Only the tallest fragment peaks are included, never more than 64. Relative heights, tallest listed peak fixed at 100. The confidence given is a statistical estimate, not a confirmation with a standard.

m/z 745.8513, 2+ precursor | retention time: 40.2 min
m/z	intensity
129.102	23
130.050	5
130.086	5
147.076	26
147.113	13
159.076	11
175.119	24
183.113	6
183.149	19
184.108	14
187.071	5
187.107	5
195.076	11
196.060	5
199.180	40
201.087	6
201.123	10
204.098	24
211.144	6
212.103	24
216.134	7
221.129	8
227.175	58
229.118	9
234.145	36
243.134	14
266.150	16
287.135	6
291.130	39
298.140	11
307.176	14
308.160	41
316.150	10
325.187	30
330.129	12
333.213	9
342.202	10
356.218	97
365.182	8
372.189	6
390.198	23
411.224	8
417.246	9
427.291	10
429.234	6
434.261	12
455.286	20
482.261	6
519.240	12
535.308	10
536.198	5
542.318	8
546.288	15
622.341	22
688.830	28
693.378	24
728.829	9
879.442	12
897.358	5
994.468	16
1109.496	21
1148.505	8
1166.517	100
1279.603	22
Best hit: NPLGDDE[Carbamidomethyl]ASTTVSK
Reliability: good
Modifications: carbamidomethylation on E7
Chemical formula: C60H99N17O27
Precursor error: -1.1 ppm
Matched intensity: 50%
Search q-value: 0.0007
Source protein: Rhodopsin (RHO, P02699)
Location: 326-339
Observed mass: 1489.688 Da
Residues whose order the peaks leave open: none
Annotation: y1 = 147.11, y2 = 234.15, y3 = 333.21, y4 = 434.26, y5 = 535.31, y6 = 622.34, y7 = 693.38, y8 = 879.44, y9 = 994.47, y10 = 1109.50, y11 = 1166.52, y12 = 1279.60, y13++ = 688.83, b2 = 212.10, b3 = 325.19, y1-H2O = 129.10, y1-NH3 = 130.09, y2-H2O = 216.13, y11-H2O = 1148.51, b2-NH3 = 195.08, b3-H2O = 307.18, b3-NH3 = 308.16, b4-NH3 = 365.18, a2 = 184.11, internal AS = 159.08, internal TV-H2O = 183.11, internal PL-CO = 183.15, internal VS = 187.11, internal TV = 201.12, internal PL = 211.14

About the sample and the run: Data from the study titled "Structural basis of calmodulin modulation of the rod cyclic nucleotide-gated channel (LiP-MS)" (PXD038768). The sample comes from Bos taurus. Conditions of this sample: material: rod outer segment membranes. Enzymatic digestion was performed using trypsin. Precursors were fragmented using HCD; instrument: Orbitrap Exploris 480.